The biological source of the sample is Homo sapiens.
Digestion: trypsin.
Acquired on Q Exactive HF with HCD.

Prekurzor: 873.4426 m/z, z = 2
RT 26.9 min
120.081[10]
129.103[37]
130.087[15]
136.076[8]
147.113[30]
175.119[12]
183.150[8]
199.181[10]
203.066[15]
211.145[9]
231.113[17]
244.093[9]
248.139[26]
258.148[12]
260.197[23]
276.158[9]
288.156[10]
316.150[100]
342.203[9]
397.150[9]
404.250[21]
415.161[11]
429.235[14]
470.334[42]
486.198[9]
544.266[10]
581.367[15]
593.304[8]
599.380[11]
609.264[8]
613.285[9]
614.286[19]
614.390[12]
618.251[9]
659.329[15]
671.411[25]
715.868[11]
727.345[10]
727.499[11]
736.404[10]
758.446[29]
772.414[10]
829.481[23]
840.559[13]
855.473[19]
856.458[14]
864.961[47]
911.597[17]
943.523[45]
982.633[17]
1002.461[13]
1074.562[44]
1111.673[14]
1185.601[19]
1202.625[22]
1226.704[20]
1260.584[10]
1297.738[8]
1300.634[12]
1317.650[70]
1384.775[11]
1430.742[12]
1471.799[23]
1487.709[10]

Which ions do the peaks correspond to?
147.113  y1 +K
276.158  y2 +E
404.250  y3 +K
614.390  y5 +PI
671.411  y6 +G
758.446  y7 +S
829.481  y8 +A
943.523  y9 +N
1074.562  y10 +M
1202.625  y11 +Q
1317.650  y12 +D
659.329  y12^2
1430.742  y13 +I
715.868  y13^2
772.414  y14^2 +L
203.066  b2 +SD
316.150  b3 +L
429.235  b4 +I
544.266  b5 +D
129.103  y1-H2O
130.087  y1-NH3
258.148  y2-H2O
1185.601  y11-NH3
593.304  y11-NH3^2
1300.634  y12-NH3
288.156  a3
183.150  int(PI-CO)
211.145  int(PI)
244.093  int(DQ)
342.203  int(DLI)

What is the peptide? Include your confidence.
SDLIDQMNASGPIKEK
Confidence: 0.99
Another precursor seems to contribute: QFSSADEAALKEPIIK, 2+, precursor 873.97. Ions: y2 260.197, y4 470.334, y5 599.380, y7 840.559, y8 911.597, y9 982.633, y10 1111.673, y11 1226.704, y12 1297.738, y13 1384.775, y14 1471.799